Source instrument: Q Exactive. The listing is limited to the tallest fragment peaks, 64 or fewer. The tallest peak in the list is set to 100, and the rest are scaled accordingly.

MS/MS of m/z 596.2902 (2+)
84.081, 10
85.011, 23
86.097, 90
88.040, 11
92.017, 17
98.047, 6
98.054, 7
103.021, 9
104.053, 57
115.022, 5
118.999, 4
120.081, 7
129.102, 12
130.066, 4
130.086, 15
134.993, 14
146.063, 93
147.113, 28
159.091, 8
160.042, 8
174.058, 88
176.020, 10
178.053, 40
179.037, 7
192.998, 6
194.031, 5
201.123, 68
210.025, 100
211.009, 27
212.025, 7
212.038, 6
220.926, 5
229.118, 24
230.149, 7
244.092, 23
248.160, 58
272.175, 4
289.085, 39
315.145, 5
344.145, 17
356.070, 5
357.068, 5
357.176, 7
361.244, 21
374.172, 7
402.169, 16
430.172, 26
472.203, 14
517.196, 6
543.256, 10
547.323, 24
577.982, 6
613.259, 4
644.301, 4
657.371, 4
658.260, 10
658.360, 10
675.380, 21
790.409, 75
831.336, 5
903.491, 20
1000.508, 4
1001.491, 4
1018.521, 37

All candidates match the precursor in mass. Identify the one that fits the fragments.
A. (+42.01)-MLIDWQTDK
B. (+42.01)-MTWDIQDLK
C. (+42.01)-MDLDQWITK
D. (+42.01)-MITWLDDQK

(+42.01)-MDLDQWITK (C). Matches among the b and y ions: 3 for A, 3 for B, 13 for C and 3 for D.

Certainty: 0.99
Explained peaks:
84.081  K-NH3 immonium
86.097  L/I immonium
88.040  D immonium
104.053  M immonium
129.102  y1-H2O
130.086  y1-NH3
146.063  a1
147.113  y1
159.091  W immonium
174.058  b1
201.123  int. DL-CO
229.118  int. DL
230.149  y2-H2O
244.092  int. DQ
248.160  y2
289.085  b2
315.145  int. QW
344.145  int. DLD
357.176  int. LDQ
361.244  y3
374.172  a3
402.169  b3
430.172  int. DQW
472.203  int. DLDQ
517.196  b4
543.256  int. LDQW
547.323  y4
657.371  y5-H2O
658.360  y5-NH3
675.380  y5
790.409  y6
831.336  b6
903.491  y7
1000.508  y8-H2O
1001.491  y8-NH3
1018.521  y8